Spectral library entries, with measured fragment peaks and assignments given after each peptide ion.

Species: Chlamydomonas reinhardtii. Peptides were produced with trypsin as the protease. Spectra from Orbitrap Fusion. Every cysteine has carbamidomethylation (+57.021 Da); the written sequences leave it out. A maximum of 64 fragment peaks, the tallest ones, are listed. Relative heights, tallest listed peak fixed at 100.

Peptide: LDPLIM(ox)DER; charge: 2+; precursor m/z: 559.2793
84.045:7 immonium E-H2O
86.097:100 immonium L/I
101.071:9
115.087:8
115.123:9
120.081:15
131.081:8
136.076:24
157.133:7
159.076:9
175.119:34 y1
183.113:25
183.149:83 int PL-CO
185.092:8
185.127:8
200.103:14
201.123:29 a2
209.079:8
211.144:69 int PL
229.118:12 b2
243.145:8
246.155:9
254.134:10
285.130:8
297.131:34
304.160:90 y2
326.170:10 b3
329.155:9
345.223:8
413.224:9 y7-CH4SO++
445.227:92 y7++
502.224:11 y4-CH4SO
514.286:35
515.288:85
564.208:10
566.225:28 y4
586.289:9 int PLIM(ox)D
611.331:11
615.310:53 y5-CH4SO
679.307:77 y5
689.317:8
724.406:8
728.393:26 y6-CH4SO
755.410:9
792.389:38 y6
825.444:53 y7-CH4SO
887.465:8
889.437:33 y7
Match confidence: 0.99

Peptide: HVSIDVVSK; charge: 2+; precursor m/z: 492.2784
70.066:17
72.081:72 immonium V
74.060:8
84.045:13
84.081:85 immonium K-NH3
86.097:72 immonium L/I
87.056:15
101.071:32
110.071:63 immonium H
113.096:9
120.081:30
129.102:54 y1-H2O
130.086:44 y1-NH3
136.075:100
147.113:50 y1
152.071:15
197.127:8
201.123:9 int SI
209.140:70 a2
218.150:33
221.437:9
234.144:43 y2
237.134:47 b2
283.144:14
332.192:11
415.221:12 int VSID
468.196:9
495.254:13
552.277:14 b5
651.345:16 b6
747.423:31 y7
Match confidence: 0.99

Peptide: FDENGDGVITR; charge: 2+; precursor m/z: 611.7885
102.055:5 immonium E
120.081:100 immonium F
169.085:6
175.119:9 y1
217.098:19
235.107:29 a2
239.094:7
245.078:5 int DE
263.102:38 b2
276.166:9 y2
285.009:8
299.062:7
300.059:8
351.140:5
355.066:32
356.070:34
357.068:8
389.249:19 y3
545.340:46 y5
660.368:8 y6
717.389:32 y7
831.425:29 y8
942.464:7 y9-H2O
943.446:8 y9-NH3
960.463:22 y9
1086.446:7
Match confidence: 0.99

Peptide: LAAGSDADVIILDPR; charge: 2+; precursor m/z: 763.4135
175.119:6 y1
185.128:18 b2
272.171:100 y2
613.356:5
726.459:6
825.517:7 y7
826.204:5
940.543:7 y8
1216.601:6
1270.654:8 y12
Match confidence: 0.99